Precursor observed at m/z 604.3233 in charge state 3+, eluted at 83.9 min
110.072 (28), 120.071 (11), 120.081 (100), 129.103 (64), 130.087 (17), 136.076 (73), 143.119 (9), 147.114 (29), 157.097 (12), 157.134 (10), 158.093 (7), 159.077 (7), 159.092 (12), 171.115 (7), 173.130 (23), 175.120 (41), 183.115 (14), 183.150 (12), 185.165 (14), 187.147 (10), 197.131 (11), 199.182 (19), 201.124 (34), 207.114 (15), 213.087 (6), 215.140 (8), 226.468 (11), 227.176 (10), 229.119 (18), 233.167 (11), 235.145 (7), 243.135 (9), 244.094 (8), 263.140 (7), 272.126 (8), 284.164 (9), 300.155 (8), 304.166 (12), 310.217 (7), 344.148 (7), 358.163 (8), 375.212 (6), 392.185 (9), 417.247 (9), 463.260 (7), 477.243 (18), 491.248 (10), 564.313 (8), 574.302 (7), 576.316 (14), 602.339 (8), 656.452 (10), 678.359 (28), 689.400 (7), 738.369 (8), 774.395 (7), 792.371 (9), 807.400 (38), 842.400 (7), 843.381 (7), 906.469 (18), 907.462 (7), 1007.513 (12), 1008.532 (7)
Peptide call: LDYVLSLTVENFLER
Estimated probability: 0.99
Precursor mass error: -1.8 ppm
Share of listed intensity explained: 49%
Bond coverage: 11 of 14
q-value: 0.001
Observed mass: 1809.948 Da
Order not shown by the fragments: L1-D2, L5-L7
Marked peaks:
110.072 28 ?
120.071 11 ?
120.081 100 F immonium
129.103 64 ?
130.087 17 ?
136.076 73 Y immonium
143.119 9 ?
147.114 29 ?
157.097 12 ?
157.134 10 ?
158.093 7 y1-17
159.077 7 ?
159.092 12 ?
171.115 7 ?
173.130 23 ?
175.120 41 y1
183.115 14 ?
183.150 12 ?
185.165 14 ?
187.147 10 internal LT-28
197.131 11 internal LT-18
199.182 19 ?
201.124 34 a2
207.114 15 ?
213.087 6 ?
215.140 8 internal LT
226.468 11 ?
227.176 10 ?
229.119 18 b2
233.167 11 ?
235.145 7 internal YV-28
243.135 9 internal LE
244.094 8 internal EN
263.140 7 internal YV
272.126 8 ?
284.164 9 ?
300.155 8 ?
304.166 12 y2
310.217 7 ?
344.148 7 ?
358.163 8 ?
375.212 6 ?
392.185 9 b3
417.247 9 y3
463.260 7 a4
477.243 18 ?
491.248 10 b4
564.313 8 y4
574.302 7 ?
576.316 14 ?
602.339 8 ?
656.452 10 ?
678.359 28 y5
689.400 7 ?
738.369 8 ?
774.395 7 ?
792.371 9 ?
807.400 38 y6
842.400 7 ?
843.381 7 ?
906.469 18 y7
907.462 7 ?
1007.513 12 y8
1008.532 7 ?

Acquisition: Protein digestion was performed with trypsin. Tandem mass spectra were obtained by HCD.